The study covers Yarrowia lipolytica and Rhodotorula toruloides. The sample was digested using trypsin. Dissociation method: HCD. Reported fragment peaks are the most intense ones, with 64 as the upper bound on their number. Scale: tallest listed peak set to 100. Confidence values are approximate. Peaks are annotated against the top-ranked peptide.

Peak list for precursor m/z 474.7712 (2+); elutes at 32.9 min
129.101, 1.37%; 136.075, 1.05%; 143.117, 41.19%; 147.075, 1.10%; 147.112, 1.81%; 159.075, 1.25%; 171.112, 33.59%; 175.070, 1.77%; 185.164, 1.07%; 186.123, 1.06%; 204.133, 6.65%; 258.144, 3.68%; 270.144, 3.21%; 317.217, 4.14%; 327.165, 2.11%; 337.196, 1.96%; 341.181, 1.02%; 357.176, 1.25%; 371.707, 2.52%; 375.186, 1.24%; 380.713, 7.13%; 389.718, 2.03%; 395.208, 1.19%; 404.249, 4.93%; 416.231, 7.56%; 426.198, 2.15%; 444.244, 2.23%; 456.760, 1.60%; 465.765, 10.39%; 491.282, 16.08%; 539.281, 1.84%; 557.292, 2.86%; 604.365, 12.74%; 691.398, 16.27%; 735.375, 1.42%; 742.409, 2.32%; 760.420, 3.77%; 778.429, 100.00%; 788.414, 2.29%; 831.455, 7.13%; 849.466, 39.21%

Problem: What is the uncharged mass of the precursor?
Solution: 947.528 Da, obtained as 2 × (m/z − 1.00728).

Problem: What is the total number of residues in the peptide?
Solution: Its length is 10 residues.

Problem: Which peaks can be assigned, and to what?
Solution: 147.112 is y1 | 204.133 is y2 | 317.217 is y3 | 404.249 is y4 | 491.282 is y5 | 604.365 is y6 | 691.398 is y7 | 778.429 is y8 | 389.718 is y8^2 | 849.466 is y9 | 171.112 is b2 | 258.144 is b3 | 129.101 is y1-18 | 186.123 is y2-18 | 337.196 is y7-18^2 | 760.420 is y8-18 | 380.713 is y8-18^2 | 831.455 is y9-18 | 416.231 is y9-18^2 | 327.165 is b4-18 | 143.117 is a2 | 465.765 is parent-18^2 | 147.075 is int(SS-28) | 159.075 is int(AS) | 175.070 is int(SS) | 375.186 is int(SSLS)

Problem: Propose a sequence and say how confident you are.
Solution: {"VASSLSSIGK": 0.99}

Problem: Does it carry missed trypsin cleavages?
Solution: No, none.